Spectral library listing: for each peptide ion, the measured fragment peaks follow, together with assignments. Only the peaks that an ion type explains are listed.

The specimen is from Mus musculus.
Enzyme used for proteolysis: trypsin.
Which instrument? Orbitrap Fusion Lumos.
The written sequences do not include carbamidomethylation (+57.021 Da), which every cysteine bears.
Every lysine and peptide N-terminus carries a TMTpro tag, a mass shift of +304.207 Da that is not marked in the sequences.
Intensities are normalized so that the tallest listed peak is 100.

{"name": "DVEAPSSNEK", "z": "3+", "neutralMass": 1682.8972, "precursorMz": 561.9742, "mass_to_charge": [102.06, 157.10, 167.08, 185.09, 305.22, 420.24, 451.32, 519.31, 580.37, 620.36, 648.35, 694.41, 719.39, 868.48], "intensity": [9, 11, 10, 13, 24, 38, 55, 34, 16, 13, 100, 11, 71, 14], "ion": ["immonium E", "int(PS-CO)", "int(PS-H2O)", "int(PS)", "intact tag", "b1", "y1", "b2", "y2", "a3", "b3", "y3", "b4", "y5"]}
Confidence: confident

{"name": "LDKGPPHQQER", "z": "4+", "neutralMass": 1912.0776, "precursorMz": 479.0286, "mass_to_charge": [101.07, 102.06, 110.07, 112.09, 158.09, 175.12, 207.13, 235.12, 257.13, 304.16, 305.22, 418.30, 432.22, 446.23, 483.32, 490.33, 511.83, 533.33, 542.27, 543.26, 560.28, 697.34, 794.39, 891.45, 948.46], "intensity": [3, 4, 25, 5, 3, 30, 3, 5, 3, 4, 26, 17, 9, 5, 11, 5, 100, 22, 4, 7, 21, 22, 34, 9, 10], "ion": ["immonium Q", "immonium E", "immonium H", "immonium R-NH3", "y1-NH3", "y1", "int(PH-CO)", "int(PH)", "int(QQ)", "y2", "intact tag", "b1", "y3", "y7++", "b3++", "int(KG)", "b4++", "b2", "y4-H2O", "y4-NH3", "y4", "y5", "y6", "y7", "y8"]}
Confidence: confident

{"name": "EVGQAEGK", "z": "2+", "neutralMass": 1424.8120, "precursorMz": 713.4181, "mass_to_charge": [305.22, 406.26, 434.26, 451.32, 508.34, 533.33, 590.35, 637.39, 690.41, 708.43, 718.41, 789.44, 836.48, 893.51, 918.49, 992.57], "intensity": [28, 21, 100, 22, 54, 28, 29, 32, 25, 35, 53, 32, 13, 36, 36, 23], "ion": ["intact tag", "a1", "b1", "y1", "y2", "b2", "b3", "y3", "y4-H2O", "y4", "b4", "b5", "y5", "y6", "b6", "y7"]}
Confidence: confident